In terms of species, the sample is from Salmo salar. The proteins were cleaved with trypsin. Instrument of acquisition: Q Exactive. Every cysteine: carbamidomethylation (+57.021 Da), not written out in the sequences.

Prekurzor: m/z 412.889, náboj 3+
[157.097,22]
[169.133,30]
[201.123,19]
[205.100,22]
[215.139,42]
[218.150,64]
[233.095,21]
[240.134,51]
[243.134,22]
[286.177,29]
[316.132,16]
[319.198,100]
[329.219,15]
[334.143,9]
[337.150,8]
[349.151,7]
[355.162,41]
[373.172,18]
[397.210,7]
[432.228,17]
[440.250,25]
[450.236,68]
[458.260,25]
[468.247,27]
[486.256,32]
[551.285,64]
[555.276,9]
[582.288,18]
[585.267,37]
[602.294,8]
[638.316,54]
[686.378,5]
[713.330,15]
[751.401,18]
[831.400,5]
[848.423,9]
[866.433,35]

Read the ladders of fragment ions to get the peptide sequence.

Precursor neutral mass is 1235.645 Da (m/z 412.889, charge state 3+).

y series | from C-terminus | start H2O + H+ (19.018):
y2 218.150: +199.132 = tentatively A + K, order unknown
y3 319.198: +101.048 = T
y4 450.236: +131.038 = M
y5 551.285: +101.049 = T
y6 638.316: +87.031 = S
y7 751.401: +113.085 = L/I
y8 866.433: +115.032 = D
Difference between MH+ and the last y ion: 370.22 = a gap, not read here

b-ion ladder, read starting at the N-terminus, from a single proton (1.007):
b2 243.134: +242.127 = tentatively E + L/I, or K + N, order unknown
b4 486.256: +243.122 = tentatively D + K, or R + S, order unknown
b6 686.378: +200.122 = tentatively L/I + S, or T + V, order unknown

From b 243.134, y 866.433 and the neutral mass: 128.09 = K

The steps fix [242.127 Da]KDLSTMT[199.132 Da], where a mass stands for residues that they leave open. I and L are not distinguished.

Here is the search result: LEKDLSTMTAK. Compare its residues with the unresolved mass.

- LE: calculated 242.127, observed 242.127
- AK: calculated 199.132, observed 199.132
Its calculated mass is 1235.643 Da, and the precursor gives 1235.645.

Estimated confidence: secure
Identified fragments: y(2) = 218.150, y(3) = 319.198, y(4) = 450.236, y(5) = 551.285, y(6) = 638.316, y(7) = 751.401, y(8) = 866.433, b(2) = 243.134, b(4) = 486.256, b(6) = 686.378, y(2)-NH3 = 201.123, y(4)-H2O = 432.228, y(8)-H2O = 848.423, b(4)-H2O = 468.247, a(2) = 215.139, a(4) = 458.260, int TM-CO = 205.100, int TM = 233.095, int TMT-H2O = 316.132, int TMT = 334.143, int EKD-H2O = 355.162, int EKD = 373.172